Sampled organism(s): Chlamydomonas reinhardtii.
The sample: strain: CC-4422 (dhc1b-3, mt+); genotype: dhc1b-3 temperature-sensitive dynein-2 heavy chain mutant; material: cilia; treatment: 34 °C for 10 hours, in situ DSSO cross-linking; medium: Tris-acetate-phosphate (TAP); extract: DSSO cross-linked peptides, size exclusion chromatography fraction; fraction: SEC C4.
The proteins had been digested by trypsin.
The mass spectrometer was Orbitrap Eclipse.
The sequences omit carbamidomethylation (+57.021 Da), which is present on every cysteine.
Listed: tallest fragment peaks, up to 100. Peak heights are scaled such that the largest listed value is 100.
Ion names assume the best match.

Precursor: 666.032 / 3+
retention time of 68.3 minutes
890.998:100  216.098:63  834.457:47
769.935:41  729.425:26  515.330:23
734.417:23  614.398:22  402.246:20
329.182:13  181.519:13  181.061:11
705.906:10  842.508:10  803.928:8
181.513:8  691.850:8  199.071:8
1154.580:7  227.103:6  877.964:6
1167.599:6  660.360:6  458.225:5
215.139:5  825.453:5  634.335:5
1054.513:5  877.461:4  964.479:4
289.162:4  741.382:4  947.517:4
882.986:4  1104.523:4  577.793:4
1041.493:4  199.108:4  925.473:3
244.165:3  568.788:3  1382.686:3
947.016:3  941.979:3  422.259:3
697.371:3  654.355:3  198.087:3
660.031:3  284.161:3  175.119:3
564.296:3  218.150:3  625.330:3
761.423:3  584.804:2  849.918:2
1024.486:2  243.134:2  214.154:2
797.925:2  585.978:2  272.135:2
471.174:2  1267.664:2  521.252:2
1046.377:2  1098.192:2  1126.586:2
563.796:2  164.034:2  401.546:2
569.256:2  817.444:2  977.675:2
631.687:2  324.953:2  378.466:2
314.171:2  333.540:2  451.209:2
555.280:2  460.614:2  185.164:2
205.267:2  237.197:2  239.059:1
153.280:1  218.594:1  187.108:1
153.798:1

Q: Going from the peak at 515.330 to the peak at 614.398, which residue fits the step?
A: They sit 99.068 apart, and that matches valine (V) (residue mass 99.068).

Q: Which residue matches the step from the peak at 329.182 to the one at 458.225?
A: The match is glutamate (E): gap 129.043, residue mass 129.043.

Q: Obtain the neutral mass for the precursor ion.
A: Applying (m/z − 1.00728) × 3 yields 1995.074 Da.

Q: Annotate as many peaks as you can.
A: 175.119 (y1 +R); 289.162 (y2 +N); 402.246 (y3 +L); 515.330 (y4 +I); 614.398 (y5 +V); 729.425 (y6 +D); 842.508 (y7 +L); 705.906 (y12++); 734.417 (y13++ +G); 769.935 (y14++ +A); 834.457 (y15++ +E); 890.998 (y16++ +L); 216.098 (b2 +SQ); 329.182 (b3 +L); 458.225 (b4 +E); 1041.493 (b10); 521.252 (b10++); 1154.580 (b11 +L); 577.793 (b11++); 1267.664 (b12 +L); 634.335 (b12++); 1382.686 (b13 +D); 691.850 (b13++); 741.382 (b14++ +V); 797.925 (b15++ +I); 272.135 (y2-NH3); 761.423 (y14-NH3++); 825.453 (y15-H2O++); 198.087 (b2-H2O); 199.071 (b2-NH3); 569.256 (b6-NH3); 568.788 (b11-H2O++); 625.330 (b12-H2O++); 1126.586 (a11); 660.031 (p-H2O+++); 660.360 (p-NH3+++); 215.139 (internal-LE-CO); 243.134 (internal-LE); 314.171 (internal-LEA)

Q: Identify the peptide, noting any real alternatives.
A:
1. SQLEAGPRDSLLDVILNR (0.99)

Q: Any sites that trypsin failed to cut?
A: Cleavage did not occur after R8; the total is 1.

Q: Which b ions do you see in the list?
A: b2, b3, b4, b10, b11, b12, b13, b14 and b15.

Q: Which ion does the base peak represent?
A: The peak at m/z 890.998 comes from y16++, that is, the last 16 residues (LEAGPRDSLLDVILNR), charge 2+.